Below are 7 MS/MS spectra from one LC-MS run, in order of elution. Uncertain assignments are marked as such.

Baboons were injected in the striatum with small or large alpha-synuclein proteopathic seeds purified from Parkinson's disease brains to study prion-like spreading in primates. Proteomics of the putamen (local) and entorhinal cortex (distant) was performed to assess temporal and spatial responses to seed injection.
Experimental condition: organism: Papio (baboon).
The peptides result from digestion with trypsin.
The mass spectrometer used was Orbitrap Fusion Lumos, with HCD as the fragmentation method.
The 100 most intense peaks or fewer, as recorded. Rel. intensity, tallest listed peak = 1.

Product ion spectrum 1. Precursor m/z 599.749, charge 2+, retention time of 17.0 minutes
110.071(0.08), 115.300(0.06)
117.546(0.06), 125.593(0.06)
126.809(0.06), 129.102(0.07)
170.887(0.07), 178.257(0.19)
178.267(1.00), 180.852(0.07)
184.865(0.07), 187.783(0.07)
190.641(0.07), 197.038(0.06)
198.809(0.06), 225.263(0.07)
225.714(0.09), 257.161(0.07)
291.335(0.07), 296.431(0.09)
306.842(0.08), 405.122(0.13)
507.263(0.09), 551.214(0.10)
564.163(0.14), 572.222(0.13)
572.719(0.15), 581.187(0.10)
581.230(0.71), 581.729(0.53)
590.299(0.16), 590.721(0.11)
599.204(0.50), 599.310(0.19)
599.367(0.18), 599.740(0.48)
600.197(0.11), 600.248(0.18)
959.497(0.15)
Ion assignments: none
Likeliest peptide: none found

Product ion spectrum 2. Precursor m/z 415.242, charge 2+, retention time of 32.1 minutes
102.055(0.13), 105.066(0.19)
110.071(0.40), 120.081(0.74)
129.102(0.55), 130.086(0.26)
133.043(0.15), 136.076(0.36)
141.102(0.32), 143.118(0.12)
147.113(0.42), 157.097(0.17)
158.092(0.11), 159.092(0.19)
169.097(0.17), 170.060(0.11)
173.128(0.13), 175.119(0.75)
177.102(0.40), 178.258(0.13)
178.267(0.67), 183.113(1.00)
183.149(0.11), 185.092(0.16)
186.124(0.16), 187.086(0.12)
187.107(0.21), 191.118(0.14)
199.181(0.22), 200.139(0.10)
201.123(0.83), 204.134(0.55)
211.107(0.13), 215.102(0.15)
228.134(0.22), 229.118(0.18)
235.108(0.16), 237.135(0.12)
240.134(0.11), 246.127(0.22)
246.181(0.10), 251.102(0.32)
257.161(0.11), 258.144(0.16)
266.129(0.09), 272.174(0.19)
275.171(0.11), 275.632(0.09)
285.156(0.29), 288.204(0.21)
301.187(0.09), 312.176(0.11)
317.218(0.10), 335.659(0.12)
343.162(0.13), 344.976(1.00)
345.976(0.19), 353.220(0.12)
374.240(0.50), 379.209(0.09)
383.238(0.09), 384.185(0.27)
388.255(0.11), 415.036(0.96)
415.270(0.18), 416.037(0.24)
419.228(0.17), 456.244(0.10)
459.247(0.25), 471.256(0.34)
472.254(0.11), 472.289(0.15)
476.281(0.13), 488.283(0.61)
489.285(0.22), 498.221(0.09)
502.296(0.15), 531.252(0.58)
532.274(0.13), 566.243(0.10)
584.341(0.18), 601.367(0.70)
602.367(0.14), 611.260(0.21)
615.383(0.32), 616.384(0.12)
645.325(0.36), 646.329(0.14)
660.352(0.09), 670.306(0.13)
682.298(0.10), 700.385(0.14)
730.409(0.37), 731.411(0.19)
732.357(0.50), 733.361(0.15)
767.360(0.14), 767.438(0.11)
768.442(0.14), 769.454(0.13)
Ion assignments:
mz,ion
147.113,y1+ +K
204.134,y2+ +G
317.218,y3+ +L
374.240,y4+ +G
488.283,y5+ +N
601.367,y6+ +L
301.187,y6++
229.118,b2+ +EV
456.244,b4+ +LN
129.102,y1-H2O+
130.086,y1-NH3+
186.124,y2-H2O+
187.107,y2-NH3+
471.256,y5-NH3+
584.341,y6-NH3+
211.107,b2-H2O+
102.055,a1+
201.123,a2+
228.134,int. GLG
285.156,int. LNG
489.285,y5+ isotope
602.367,y6+ isotope
Likeliest peptide: EVLNGLGK [high]
From protein: Amine oxidase (MAOA, A0A096P0Q6) | Residues: 906-913

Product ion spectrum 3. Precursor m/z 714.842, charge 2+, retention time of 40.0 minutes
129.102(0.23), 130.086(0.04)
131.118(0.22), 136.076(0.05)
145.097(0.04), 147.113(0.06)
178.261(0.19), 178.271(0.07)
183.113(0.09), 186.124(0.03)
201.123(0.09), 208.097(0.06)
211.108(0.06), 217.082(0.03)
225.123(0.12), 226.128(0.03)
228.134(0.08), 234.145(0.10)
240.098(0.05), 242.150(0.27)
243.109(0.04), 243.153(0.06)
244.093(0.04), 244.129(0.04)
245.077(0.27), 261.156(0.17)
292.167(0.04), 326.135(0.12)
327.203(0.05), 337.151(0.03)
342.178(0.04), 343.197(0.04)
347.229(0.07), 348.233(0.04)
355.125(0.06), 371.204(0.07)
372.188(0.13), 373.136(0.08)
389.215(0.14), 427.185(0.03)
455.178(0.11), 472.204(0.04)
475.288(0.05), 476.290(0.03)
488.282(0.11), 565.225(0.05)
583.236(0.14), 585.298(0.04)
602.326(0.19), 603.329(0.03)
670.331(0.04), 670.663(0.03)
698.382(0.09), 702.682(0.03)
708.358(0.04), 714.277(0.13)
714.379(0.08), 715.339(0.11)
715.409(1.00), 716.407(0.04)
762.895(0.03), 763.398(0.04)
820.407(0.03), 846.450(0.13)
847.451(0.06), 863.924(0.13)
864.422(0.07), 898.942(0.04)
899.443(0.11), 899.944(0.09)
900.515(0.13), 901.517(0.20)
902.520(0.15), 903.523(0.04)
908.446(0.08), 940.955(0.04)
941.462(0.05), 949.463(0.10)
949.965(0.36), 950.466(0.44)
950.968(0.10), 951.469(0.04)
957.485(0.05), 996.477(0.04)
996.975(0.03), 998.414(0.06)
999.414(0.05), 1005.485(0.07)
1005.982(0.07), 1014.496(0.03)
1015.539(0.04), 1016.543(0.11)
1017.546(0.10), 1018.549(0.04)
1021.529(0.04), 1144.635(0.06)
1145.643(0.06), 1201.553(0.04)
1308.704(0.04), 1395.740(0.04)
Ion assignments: none
Likeliest peptide: unknown
Part of the spectrum fits: LQTASDESYKDPTNIQLSK (3+, m/z 713.36): y1+ 147.113, y2+ 234.145, b2+ 242.150, b3+ 343.197, y3+ 347.229, y4+ 475.288, y8+ 900.515, y9+ 1015.539

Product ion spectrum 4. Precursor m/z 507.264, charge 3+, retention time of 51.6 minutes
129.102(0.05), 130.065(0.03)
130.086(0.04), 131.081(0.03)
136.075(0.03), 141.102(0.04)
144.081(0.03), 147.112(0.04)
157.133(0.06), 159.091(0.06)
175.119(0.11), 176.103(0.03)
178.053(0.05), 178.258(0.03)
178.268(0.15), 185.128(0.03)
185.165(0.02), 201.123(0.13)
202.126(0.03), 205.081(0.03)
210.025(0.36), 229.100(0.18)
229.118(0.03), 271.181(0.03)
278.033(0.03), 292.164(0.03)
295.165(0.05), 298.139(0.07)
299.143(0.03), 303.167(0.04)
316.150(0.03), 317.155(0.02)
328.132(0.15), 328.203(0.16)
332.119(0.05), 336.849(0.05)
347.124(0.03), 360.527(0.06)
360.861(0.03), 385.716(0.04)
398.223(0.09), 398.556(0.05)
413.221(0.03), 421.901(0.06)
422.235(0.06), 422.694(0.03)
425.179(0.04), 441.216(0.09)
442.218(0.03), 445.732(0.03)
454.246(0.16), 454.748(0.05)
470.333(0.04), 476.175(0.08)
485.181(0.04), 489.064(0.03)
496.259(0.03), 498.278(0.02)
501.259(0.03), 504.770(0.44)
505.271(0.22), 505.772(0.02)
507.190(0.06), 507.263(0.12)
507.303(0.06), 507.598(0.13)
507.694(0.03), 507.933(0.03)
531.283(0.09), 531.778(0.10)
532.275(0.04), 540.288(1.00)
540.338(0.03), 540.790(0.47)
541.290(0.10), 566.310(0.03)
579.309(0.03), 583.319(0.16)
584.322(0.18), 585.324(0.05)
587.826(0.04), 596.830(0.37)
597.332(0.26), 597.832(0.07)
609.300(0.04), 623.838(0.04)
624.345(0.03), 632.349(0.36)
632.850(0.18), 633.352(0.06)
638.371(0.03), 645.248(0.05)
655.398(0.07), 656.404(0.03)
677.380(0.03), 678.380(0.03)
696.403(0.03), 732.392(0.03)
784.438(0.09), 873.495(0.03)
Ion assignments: none
Likeliest peptide: none found

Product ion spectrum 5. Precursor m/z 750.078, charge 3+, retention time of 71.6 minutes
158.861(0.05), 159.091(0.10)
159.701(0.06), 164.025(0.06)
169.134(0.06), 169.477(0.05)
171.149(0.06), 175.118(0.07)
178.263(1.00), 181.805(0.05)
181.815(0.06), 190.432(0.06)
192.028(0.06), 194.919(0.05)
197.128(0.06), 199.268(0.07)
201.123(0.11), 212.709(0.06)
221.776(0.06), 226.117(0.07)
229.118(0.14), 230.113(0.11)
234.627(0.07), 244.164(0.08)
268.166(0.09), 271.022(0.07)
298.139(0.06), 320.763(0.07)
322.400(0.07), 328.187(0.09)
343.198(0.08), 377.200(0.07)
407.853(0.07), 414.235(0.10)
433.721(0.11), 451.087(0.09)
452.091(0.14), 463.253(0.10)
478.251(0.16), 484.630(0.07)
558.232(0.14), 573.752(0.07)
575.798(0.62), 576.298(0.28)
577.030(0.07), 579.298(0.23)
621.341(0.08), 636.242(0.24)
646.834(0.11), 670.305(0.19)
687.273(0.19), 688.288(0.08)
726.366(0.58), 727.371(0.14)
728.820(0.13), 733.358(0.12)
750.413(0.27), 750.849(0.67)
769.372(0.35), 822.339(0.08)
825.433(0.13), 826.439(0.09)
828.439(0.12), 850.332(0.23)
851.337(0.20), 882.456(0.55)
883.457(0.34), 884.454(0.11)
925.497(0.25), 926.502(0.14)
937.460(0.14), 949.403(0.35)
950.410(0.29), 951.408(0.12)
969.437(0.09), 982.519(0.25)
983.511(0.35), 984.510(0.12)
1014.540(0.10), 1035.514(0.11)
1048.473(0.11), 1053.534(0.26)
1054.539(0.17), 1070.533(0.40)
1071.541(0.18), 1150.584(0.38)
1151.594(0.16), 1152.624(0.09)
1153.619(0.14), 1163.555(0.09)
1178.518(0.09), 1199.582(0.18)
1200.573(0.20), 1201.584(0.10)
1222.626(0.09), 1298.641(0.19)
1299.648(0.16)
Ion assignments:
mz,ion
828.439,y8+
925.497,y9+ +P
463.253,y9++
982.519,y10+ +G
1152.624,y12+ +GI
230.113,b2+ +TQ
343.198,b3+ +I
414.235,b4+ +A
983.511,b10+
1153.619,b12+ +LG
926.502,y9+ isotope
984.510,b10+ isotope
Likeliest peptide: TQIAPGSQTVLGIGPGPADLIDK [high]
From protein: Peptidyl-tRNA hydrolase 2, mitochondrial (PTRH2, A0A096P4W9) | Residues: 150-172
Likely interfering peptide: WGDAGAEYVVESTGVFTTTEK (3+, m/z 749.68): y3+ 377.200, y4+ 478.251, b6+ 558.232, y5+ 579.298, b7+ 687.273, y6+ 726.366, y7+ 825.433, b8+ 850.332, y8+ 882.456, b9+ 949.403, b10+ 1048.473, y10+ 1070.533, y11+ 1199.582, y12+ 1298.641

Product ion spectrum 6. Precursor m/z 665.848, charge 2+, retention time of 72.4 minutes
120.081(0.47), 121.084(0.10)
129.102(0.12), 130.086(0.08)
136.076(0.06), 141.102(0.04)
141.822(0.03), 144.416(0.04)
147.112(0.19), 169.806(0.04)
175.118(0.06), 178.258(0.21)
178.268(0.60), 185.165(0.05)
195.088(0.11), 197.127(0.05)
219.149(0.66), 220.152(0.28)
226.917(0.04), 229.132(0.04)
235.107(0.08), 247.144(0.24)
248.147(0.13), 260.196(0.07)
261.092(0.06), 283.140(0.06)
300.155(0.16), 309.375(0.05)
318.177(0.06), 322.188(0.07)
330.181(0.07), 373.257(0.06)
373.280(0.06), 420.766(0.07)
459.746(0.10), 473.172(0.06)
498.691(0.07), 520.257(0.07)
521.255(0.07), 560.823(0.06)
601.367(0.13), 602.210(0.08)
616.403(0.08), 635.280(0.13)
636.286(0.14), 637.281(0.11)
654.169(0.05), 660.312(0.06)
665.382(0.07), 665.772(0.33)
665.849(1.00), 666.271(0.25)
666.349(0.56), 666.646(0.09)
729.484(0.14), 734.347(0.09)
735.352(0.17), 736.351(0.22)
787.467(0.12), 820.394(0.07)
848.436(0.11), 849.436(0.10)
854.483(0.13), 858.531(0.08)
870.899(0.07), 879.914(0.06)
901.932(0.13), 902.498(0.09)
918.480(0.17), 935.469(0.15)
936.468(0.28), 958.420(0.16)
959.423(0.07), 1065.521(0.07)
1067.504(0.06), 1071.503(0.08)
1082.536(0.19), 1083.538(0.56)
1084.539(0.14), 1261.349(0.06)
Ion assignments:
mz,ion
147.112,y1+ +K
260.196,y2+ +L
373.280,y3+ +L
616.403,y5+ +KD
729.484,y6+ +L
858.531,y7+ +E
473.172,b4+
602.210,b5+ +E
958.420,b8+ +LKD
1071.503,b9+ +L
129.102,y1-H2O+
130.086,y1-NH3+
420.766,y7-H2O++
665.849,precursor++
666.349,precursor++ isotope
959.423,b8+ isotope
Likeliest peptide: (-17.03)-QTMEELKDLLK [high]
From protein: Hepatocyte growth factor-regulated tyrosine kinase substrate (HGS, A0A8I5N4Z9) | Residues: 87-97

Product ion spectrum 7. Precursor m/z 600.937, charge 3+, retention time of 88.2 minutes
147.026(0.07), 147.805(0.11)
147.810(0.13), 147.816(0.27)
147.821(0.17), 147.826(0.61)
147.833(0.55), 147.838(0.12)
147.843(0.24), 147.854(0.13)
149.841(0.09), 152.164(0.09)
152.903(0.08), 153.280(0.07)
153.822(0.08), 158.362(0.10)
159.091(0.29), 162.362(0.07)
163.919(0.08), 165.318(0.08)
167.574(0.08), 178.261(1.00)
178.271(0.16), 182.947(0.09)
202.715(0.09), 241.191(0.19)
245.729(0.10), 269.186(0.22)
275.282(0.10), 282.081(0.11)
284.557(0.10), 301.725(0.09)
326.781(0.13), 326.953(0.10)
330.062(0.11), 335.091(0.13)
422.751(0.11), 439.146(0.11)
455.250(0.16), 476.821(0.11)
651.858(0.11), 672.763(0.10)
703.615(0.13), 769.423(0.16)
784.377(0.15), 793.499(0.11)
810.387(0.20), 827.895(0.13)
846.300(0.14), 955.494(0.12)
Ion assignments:
mz,ion
769.423,y6+
955.494,y7+ +W
846.300,b8+
159.091,imm W
Likeliest peptide: DC(+57.02)GNEAAQWFTNFLK [low]